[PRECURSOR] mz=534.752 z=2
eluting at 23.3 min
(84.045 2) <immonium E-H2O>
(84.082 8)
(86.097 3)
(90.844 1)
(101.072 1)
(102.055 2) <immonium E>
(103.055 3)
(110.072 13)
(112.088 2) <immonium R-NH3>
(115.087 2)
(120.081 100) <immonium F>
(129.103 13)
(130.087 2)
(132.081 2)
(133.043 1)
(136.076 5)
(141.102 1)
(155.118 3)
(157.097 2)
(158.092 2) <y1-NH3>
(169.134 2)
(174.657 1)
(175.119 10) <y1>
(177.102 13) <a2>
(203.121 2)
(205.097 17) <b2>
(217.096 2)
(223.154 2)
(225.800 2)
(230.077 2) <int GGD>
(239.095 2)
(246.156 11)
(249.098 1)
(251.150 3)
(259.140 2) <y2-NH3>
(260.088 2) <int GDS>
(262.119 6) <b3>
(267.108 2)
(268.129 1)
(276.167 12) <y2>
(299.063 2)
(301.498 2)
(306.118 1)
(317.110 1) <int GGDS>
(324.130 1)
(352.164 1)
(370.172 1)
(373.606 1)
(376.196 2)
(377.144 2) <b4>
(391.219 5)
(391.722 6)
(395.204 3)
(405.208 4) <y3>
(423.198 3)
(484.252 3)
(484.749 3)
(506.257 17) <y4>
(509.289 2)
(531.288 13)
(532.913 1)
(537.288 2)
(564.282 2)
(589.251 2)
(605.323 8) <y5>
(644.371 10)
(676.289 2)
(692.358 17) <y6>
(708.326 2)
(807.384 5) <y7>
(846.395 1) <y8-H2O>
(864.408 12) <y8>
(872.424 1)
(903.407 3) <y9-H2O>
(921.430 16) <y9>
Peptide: FGGDSVTETR - high
Modified residues: none
Elemental formula: C44H69N13O18
Calculated monoisotopic mass: 1067.4884 Da
Matched intensity: 62%
Cleavages seen: 9 of 9
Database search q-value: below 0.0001
Protein: Chorismate synthase (aroC, A0ABY6I2N3)
Residues: 372-381

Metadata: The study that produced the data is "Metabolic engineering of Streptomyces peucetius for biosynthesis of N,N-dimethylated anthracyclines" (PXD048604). Taxonomy: Streptomyces peucetius subsp. caesius. Protease: trypsin. Recorded with HCD fragmentation (instrument: Q Exactive HF).